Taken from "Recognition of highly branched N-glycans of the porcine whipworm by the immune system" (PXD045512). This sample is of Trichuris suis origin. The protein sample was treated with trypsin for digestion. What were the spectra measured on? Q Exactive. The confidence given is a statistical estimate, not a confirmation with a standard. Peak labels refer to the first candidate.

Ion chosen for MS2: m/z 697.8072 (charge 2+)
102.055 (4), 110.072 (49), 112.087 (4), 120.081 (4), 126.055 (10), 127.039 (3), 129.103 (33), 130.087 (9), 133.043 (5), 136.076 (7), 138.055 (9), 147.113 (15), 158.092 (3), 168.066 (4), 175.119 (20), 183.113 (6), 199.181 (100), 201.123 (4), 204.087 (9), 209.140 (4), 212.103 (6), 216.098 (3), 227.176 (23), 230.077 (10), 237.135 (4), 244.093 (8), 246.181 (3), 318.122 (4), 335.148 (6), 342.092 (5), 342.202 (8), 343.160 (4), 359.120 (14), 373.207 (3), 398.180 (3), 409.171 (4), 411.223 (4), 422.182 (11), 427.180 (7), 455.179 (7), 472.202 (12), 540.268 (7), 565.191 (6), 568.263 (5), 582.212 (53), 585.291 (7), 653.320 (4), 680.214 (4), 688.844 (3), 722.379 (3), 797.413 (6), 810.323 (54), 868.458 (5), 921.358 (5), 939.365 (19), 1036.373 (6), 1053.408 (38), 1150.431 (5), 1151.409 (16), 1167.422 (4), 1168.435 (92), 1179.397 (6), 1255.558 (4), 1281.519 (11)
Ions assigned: y1 at 175.119 | y2 at 335.148 | y3 at 422.182 | y4 at 582.212 | y6 at 810.323 | y7 at 939.365 | y8 at 1053.408 | y9 at 1168.435 | y10 at 1281.519 | b2 at 227.176 | b3 at 342.202 | b5 at 585.291 | y1-NH3 at 158.092 | y2-NH3 at 318.122 | y4-NH3 at 565.191 | y5-NH3 at 680.214 | y7-H2O at 921.358 | y8-NH3 at 1036.373 | y9-H2O at 1150.431 | y9-NH3 at 1151.409 | b5-NH3 at 568.263 | a2 at 199.181 | int NE-CO at 216.098 | int DN at 230.077 | int NE at 244.093 | int IDN at 343.160 | int DNE at 359.120 | int IDNE at 472.202 | Imm-E at 102.055 | Imm-R-NH3 at 112.087 | Imm-C(cam) at 133.043
Peptide: IIDNEIDC(+57.02)SC(+57.02)R, probability 99%
Modifications: carbamidomethylation on C8 and carbamidomethylation on C10 | Elemental formula: C54H91N17O22S2 | Mass error: +2.3 ppm | Matched intensity: 69% | Cleavages seen: 9 of 10 | Protein: Leucine Rich repeat-containing domain protein (M513_03525, A0A085NP80) | Location: 315-325 | Precursor neutral mass: 1393.600 Da | Residues the ladder does not order: I6-D7